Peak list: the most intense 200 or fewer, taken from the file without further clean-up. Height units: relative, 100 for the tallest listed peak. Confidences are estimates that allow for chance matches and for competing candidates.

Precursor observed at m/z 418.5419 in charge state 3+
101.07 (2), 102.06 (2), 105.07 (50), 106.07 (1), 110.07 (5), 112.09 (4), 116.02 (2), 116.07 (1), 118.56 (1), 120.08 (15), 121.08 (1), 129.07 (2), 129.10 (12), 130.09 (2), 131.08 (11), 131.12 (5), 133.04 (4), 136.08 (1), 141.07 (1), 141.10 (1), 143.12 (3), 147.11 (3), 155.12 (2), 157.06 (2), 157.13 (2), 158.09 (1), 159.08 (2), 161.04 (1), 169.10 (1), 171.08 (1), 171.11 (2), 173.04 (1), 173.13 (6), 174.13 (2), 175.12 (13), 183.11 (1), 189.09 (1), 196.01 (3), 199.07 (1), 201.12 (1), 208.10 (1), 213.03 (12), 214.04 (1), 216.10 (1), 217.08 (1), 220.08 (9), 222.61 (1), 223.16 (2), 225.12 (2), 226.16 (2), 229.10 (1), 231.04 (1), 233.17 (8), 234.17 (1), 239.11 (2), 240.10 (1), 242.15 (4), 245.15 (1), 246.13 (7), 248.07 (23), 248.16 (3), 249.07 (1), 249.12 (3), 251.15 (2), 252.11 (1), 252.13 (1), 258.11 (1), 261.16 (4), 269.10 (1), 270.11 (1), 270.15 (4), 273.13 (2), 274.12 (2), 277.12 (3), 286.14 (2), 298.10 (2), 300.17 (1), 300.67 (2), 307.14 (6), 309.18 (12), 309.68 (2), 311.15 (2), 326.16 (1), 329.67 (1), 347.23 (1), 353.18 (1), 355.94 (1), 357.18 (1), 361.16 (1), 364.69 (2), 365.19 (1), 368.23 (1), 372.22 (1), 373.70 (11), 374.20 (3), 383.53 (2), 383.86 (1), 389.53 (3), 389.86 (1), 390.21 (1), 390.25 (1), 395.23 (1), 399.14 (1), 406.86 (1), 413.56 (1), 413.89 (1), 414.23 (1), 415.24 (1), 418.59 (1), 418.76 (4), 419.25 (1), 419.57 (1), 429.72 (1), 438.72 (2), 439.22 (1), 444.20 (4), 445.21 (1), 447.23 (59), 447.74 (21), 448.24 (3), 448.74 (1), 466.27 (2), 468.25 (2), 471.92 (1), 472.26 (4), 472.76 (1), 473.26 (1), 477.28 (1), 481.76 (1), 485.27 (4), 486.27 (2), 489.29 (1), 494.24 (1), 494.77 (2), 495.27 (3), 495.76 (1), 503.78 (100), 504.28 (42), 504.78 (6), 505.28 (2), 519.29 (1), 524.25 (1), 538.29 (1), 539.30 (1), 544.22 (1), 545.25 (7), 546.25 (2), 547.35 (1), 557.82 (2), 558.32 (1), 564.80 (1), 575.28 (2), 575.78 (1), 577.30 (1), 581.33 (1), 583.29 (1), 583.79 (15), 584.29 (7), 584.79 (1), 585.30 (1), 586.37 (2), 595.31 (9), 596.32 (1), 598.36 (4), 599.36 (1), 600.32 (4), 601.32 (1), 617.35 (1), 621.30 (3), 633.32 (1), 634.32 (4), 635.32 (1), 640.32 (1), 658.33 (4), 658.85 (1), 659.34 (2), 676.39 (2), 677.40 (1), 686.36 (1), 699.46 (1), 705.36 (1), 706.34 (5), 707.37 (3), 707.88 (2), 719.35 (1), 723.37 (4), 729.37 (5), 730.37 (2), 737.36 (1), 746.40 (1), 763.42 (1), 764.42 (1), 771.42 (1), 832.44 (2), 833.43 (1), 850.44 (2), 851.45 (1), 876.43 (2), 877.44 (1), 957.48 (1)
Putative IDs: {"SC(cam)LFEQGTRR": "99%"}
Explained intensity: 59%
Bonds covered: 7 of 9
Protein's organism: Homo sapiens
Stretches of unproven order: G7-R9
Annotated peaks:
101.07  imm. Q
102.06  imm. E
112.09  imm. R-NH3
120.08  imm. F
121.08  imm. F 13C
131.08  internal GT-CO
133.04  imm. C(cam)
141.07  internal GT-H2O
158.09  y1-NH3+
159.08  internal GT
175.12  y1+
220.08  a2+
233.17  internal LF-CO
234.17  internal LF-CO 13C
240.10  internal EQ-H2O
245.15  y4++
246.13  internal C(cam)L-CO
248.07  b2+
249.07  b2+ 13C
249.12  internal FE-CO
258.11  internal EQ
261.16  internal LF
274.12  internal C(cam)L
277.12  internal FE
300.17  y5-H2O++
300.67  y5-NH3++
309.18  y5++
309.68  y5++ 13C
361.16  b3+
364.69  y6-H2O++
365.19  y6-H2O++ 13C
373.70  y6++
374.20  y6++ 13C
389.53  y9+++
389.86  y9+++ 13C
390.21  internal LFE
438.72  y7-NH3++
439.22  y7-NH3++ 13C
447.23  y7++
447.74  y7++ 13C
448.24  y7++ 13C2
448.74  y7++ 13C3
472.26  y4-NH3+
473.26  y4-NH3+ 13C
489.29  y4+
494.77  y8-H2O++
495.27  y8-NH3++
503.78  y8++
504.28  y8++ 13C
504.78  y8++ 13C2
505.28  y8++ 13C3
575.28  y9-NH3++
575.78  y9-NH3++ 13C
583.79  y9++
584.29  y9++ 13C
584.79  y9++ 13C2
585.30  y9++ 13C3
600.32  y5-NH3+
601.32  y5-NH3+ 13C
617.35  y5+
729.37  y6-NH3+
730.37  y6-NH3+ 13C
876.43  y7-NH3+
877.44  y7-NH3+ 13C

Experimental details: The sample was obtained from Homo sapiens. Sample details: strain: HUVEC; material: endothelial cell lysate immunoprecipitate; treatment: VEGF; time: 60 min; method: nanoLC-MS/MS Q Exactive, label-free DDA. Proteolytic enzyme: trypsin. The data were collected using HCD fragmentation.